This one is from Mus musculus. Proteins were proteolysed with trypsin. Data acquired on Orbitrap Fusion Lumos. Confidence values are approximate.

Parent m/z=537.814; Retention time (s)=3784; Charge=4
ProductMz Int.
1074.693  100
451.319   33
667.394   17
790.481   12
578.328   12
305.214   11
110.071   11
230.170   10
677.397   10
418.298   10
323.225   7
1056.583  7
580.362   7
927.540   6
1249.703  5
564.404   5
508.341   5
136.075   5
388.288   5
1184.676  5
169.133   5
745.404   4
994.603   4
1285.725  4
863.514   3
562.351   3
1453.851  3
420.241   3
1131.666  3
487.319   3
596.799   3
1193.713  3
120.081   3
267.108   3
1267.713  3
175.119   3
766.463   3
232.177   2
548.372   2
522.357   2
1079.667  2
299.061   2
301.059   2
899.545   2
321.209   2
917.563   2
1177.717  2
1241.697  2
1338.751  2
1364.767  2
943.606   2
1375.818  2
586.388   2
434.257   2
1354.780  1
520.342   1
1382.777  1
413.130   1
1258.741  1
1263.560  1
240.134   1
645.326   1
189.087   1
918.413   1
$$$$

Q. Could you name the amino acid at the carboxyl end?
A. K, lysine.

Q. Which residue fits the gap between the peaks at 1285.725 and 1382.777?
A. Spacing 97.052 -> proline (P), residue mass 97.053.

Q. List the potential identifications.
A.
1) LC[Carbamidomethyl]VLHEK[TMTpro]TPVSEK[TMTpro] (0.99)

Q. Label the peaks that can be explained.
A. 451.319 y1; 580.362 y2; 667.394 y3; 766.463 y4; 863.514 y5; 1184.676 b7; 1285.725 b8; 1382.777 b9; 562.351 y2-H2O; 1267.713 b8-H2O; 1364.767 b9-H2O; 1354.780 a9; 110.071 Imm-H; 305.214 intact tag

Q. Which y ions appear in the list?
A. y1, y2, y3, y4 and y5.

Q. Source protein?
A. Albumin (ALB, P02769, Bos taurus), residues 483 to 495.

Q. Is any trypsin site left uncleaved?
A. Count: 1. Location: after K7.